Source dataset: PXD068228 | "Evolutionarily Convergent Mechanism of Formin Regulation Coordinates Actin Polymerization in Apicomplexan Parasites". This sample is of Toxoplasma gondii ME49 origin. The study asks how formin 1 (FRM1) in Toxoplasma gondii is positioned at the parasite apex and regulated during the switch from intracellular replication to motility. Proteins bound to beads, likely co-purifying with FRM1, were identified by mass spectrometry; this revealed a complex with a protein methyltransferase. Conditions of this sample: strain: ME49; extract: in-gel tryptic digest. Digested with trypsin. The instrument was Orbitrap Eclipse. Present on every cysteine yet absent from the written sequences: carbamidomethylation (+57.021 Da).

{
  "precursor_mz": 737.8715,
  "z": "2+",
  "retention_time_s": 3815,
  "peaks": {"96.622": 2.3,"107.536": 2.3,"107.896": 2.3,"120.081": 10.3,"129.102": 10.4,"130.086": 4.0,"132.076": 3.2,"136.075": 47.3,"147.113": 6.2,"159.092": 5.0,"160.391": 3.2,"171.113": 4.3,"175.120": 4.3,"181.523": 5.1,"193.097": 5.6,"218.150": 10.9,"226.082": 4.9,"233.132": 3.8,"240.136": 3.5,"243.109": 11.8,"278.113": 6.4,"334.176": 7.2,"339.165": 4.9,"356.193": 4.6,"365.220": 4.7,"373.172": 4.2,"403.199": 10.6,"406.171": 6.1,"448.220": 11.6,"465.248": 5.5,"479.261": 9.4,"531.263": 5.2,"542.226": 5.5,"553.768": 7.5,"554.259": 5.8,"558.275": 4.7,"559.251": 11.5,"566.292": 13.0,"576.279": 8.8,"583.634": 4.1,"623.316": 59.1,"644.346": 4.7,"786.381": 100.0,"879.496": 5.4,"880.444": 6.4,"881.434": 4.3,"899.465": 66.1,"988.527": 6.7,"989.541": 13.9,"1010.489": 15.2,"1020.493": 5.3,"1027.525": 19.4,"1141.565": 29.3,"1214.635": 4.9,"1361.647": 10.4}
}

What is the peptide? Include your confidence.
1) LGYNQLYGSGGFAK (almost certain, 99%)

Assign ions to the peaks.
y1	147.113
y2	218.150
y3	365.220
y5	479.261
y6	566.292
y7	623.316
y8	786.381
y9	899.465
y10	1027.525
y11	1141.565
y13	1361.647
b2	171.113
b3	334.176
b4	448.220
b5	576.279
y1-H2O	129.102
y1-NH3	130.086
y10-NH3	1010.489
b5-NH3	559.251
NQ internal	243.109
YN internal	278.113
NQL internal	356.193
YNQ internal	406.171
imm(F)	120.081
imm(Y)	136.075

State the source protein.
Histidine acid phosphatase superfamily protein (TGME49_308950, A0A125YWE2), residues 391 to 404.

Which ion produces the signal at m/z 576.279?
That peak, m/z 576.279, is b5: the first 5 residues (LGYNQ), charge 1+.

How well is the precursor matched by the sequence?
Theoretical m/z 737.8699; mass error +2.2 ppm.